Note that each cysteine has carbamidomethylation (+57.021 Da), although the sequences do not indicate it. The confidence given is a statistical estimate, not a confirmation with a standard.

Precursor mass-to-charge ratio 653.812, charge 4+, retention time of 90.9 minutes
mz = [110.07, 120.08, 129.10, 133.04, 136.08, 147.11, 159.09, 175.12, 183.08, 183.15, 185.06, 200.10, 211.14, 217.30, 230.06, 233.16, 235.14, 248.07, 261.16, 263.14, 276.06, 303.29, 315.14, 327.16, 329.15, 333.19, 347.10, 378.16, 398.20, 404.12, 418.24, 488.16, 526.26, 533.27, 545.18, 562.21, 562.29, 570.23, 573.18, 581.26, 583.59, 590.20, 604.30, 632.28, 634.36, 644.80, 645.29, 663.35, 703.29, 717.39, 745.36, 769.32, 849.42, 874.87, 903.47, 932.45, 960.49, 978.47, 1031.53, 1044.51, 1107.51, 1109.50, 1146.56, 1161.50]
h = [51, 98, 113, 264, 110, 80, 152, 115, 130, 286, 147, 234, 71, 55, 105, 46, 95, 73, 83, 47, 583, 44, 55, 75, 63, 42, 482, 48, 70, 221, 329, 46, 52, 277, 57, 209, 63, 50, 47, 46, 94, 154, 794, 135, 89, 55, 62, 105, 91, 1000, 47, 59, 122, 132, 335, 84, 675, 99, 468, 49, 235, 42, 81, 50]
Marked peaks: 110.07 (immonium H) | 120.08 (immonium F) | 136.08 (immonium Y) | 175.12 (y1) | 581.26 (y11^2) | 634.36 (b6) | 769.32 (y14^2) | 1161.50 (y11)
First choice: KGYTLAPSGTVDNFSDSGHSEISSR
Probability: 60%
Next best: nothing close

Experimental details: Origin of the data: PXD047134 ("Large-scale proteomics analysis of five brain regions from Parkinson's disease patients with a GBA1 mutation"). In terms of species, the sample is from Homo sapiens. Experimental condition: material: brain tissue; clinical group: idiopathic Parkinson's disease. The proteins underwent trypsin digestion. Run on Q Exactive HF, fragmented with HCD.